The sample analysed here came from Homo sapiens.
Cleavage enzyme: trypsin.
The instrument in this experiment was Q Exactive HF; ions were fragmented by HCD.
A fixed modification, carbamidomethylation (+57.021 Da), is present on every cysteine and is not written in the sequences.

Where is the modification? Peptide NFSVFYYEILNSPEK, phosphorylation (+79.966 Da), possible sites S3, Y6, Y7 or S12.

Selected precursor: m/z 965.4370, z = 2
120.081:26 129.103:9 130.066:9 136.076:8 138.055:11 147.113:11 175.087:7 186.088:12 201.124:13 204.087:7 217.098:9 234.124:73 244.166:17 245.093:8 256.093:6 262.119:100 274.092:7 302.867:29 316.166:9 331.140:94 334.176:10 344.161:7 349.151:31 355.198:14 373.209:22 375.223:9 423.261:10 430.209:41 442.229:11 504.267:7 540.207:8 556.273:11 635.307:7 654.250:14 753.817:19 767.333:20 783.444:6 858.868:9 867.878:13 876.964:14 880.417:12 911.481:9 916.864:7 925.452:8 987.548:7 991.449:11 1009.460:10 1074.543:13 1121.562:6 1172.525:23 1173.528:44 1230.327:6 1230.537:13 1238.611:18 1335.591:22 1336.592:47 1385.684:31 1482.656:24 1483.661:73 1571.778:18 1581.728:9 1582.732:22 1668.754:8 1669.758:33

Localized to S12: NFSVFYYEILNS(ph)PEK. Looking at y_5+ at 654.250, y_6+ at 767.333 and y_7+ at 880.417, the match is with S12, not with Y7. A modification at S12 accounts for y_5+ at 654.250, y_6+ at 767.333 and y_9+ at 1172.525, whereas one at Y6 does not. The assignment to S12 agrees with b_3+ at 349.151, y_9+ at 1172.525 and y_11+ at 1482.656, while the assignment to S3 does not.

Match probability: 99%
Annotation: 120.081 -> Imm-F; 129.103 -> y_1-H2O+; 136.076 -> Imm-Y; 147.113 -> y_1+; 234.124 -> a_2+; 245.093 -> b_2-NH3+; 262.119 -> b_2+; 316.166 -> internal-FSV-H2O; 331.140 -> b_3-H2O+; 334.176 -> internal-FSV; 349.151 -> b_3+; 355.198 -> y_3-H2O+; 373.209 -> y_3+; 430.209 -> b_4-H2O+; 442.229 -> y_4-H3PO4+; 540.207 -> y_4+; 556.273 -> y_5-H3PO4+; 654.250 -> y_5+; 767.333 -> y_6+; 880.417 -> y_7+; 911.481 -> y_8-H3PO4+; 991.449 -> y_8-H2O+; 1009.460 -> y_8+; 1074.543 -> y_9-H3PO4+; 1172.525 -> y_9+; 1335.591 -> y_10+; 1482.656 -> y_11+; 1581.728 -> y_12+; 1668.754 -> y_13+